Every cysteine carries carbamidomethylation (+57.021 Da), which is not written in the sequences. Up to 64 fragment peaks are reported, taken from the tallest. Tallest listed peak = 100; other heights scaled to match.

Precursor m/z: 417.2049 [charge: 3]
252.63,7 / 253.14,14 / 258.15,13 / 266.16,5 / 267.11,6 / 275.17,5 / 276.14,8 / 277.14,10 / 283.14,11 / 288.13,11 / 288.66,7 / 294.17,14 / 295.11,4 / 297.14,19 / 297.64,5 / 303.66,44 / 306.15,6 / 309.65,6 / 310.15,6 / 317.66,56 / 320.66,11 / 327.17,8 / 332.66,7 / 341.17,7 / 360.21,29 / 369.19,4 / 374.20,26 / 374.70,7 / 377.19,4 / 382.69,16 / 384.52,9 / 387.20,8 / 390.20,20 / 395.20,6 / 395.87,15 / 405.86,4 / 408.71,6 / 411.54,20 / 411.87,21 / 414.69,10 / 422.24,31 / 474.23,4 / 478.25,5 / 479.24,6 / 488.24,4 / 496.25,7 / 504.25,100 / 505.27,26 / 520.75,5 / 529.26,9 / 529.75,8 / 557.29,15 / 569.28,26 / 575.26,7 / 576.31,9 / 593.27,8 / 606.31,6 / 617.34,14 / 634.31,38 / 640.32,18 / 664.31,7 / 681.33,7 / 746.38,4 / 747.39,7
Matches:
#1 KHETNAM[+15.9949]FQK	very high
Elemental formula: C53H84N16O17S
Precursor mass error: +0.6 ppm
Intensity explained: 26%
Taxon: Myxococcus xanthus
Measured neutral mass: 1248.593 Da
Peaks accounted for:
- y2-NH3, 258.15
- b2, 266.16
- y2, 275.17
- y5-CH4SO++, 288.66
- b5-NH3++, 297.14
- y5++, 320.66
- b6-NH3++, 332.66
- b6++, 341.17
- b3-H2O, 377.19
- b3, 395.20
- p-CH4SO+++, 395.87
- b7++, 414.69
- y3, 422.24
- b4-H2O, 478.25
- b4, 496.25
- y4, 569.28
- y5-CH4SO, 576.31
- b5-NH3, 593.27
- y5, 640.32
- b6-NH3, 664.31
- b6, 681.33
Apparently also in the isolation window: HRPNELSGGQR (3+), giving b2 294.17, y5 504.25, b4 505.27, b5 634.31, y7 746.38, b6 747.39

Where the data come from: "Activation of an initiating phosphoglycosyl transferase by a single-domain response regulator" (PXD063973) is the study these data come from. Sampled organism(s): Myxococcus xanthus DK 1622. Sample details: strain: DK1622 background; material: cells. The digesting enzyme was trypsin. Setup: Orbitrap Exploris 480, HCD.